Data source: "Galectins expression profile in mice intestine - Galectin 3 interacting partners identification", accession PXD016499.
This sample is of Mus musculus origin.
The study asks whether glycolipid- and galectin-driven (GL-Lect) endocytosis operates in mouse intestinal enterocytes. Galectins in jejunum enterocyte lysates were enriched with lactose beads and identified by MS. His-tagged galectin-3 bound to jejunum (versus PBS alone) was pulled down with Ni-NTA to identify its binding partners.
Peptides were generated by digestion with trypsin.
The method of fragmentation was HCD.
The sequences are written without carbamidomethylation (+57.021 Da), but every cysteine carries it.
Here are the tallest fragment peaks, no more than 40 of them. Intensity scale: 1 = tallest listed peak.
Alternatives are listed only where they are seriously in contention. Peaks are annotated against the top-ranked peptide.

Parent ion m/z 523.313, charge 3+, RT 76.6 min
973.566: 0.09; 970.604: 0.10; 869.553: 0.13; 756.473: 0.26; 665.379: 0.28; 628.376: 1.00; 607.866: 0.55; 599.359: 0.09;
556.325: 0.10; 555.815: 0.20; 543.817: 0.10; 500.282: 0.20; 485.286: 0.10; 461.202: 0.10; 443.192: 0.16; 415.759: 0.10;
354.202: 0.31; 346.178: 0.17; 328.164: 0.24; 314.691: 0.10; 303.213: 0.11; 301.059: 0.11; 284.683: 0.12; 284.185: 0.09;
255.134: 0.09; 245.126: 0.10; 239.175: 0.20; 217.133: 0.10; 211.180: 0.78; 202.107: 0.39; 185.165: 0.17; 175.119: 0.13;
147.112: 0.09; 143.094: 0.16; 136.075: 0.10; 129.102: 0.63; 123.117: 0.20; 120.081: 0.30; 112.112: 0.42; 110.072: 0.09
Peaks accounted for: 147.112 y1+, 303.213 y2+, 628.376 y5+, 314.691 y5++, 756.473 y6+, 869.553 y7+, 970.604 y8+, 607.866 y10++, 665.379 y11++, 239.175 b2+, 354.202 b3+, 129.102 y1-H2O+, 211.180 a2+, 217.133 int PF-CO, 245.126 int PF, 328.164 int PFT-H2O, 346.178 int PFT, 461.202 int DPFT, 120.081 imm F
Peptide call: [+26.0157]-VLDPFTIKPLDRK (80%)